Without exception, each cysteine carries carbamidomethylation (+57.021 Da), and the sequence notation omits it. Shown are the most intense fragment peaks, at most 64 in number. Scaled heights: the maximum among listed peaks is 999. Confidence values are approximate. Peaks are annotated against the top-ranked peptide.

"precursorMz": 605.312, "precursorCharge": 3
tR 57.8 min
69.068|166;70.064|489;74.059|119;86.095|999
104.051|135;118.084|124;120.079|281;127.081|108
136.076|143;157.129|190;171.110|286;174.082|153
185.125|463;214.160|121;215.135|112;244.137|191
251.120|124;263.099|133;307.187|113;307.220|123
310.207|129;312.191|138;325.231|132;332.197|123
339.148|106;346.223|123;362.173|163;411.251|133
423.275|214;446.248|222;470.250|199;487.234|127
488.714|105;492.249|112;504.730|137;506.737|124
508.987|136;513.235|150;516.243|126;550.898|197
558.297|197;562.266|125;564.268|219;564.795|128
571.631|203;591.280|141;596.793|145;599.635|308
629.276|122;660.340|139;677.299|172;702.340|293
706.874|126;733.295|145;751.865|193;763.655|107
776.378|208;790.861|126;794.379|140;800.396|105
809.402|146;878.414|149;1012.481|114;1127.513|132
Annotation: {"y5": 562.266, "y6": 677.299, "y7": 776.378, "y9": 1012.481, "y10": 1127.513, "y10²⁺": 564.268, "y12²⁺": 702.340, "y13²⁺": 751.865, "y15³⁺": 571.631, "b3": 312.191, "b8²⁺": 470.250, "a1": 74.059, "a2": 171.110, "p-NH3³⁺": 599.635, "P immonium": 70.064, "L/I immonium": 86.095, "Y immonium": 136.076}
Likeliest peptide: TPLVYLN[Deamidated]HVVDGCVAR
Confidence: 0.98
Lower-ranked matches: none found
Elemental formula: C80H128N22O24S
Calculated mass: 1812.9193 Da
Matched intensity: 38%
From protein: Cysteine synthase (L484_006184, W9QVD8)
Protein positions: 19-34
Observed mass: 1812.914 Da

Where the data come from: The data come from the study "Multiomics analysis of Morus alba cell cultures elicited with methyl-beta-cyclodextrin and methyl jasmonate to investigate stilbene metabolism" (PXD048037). The specimen is from Morus alba. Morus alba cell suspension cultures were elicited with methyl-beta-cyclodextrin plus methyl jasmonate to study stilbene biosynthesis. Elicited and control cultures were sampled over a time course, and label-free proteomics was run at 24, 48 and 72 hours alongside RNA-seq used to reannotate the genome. Recorded for this sample: material: suspension culture cells; extract: total protein, phenol extraction, tryptic digest. Proteins were proteolysed with trypsin. Precursors were fragmented using CID; instrument: 6550 iFunnel Q-TOF LC/MS.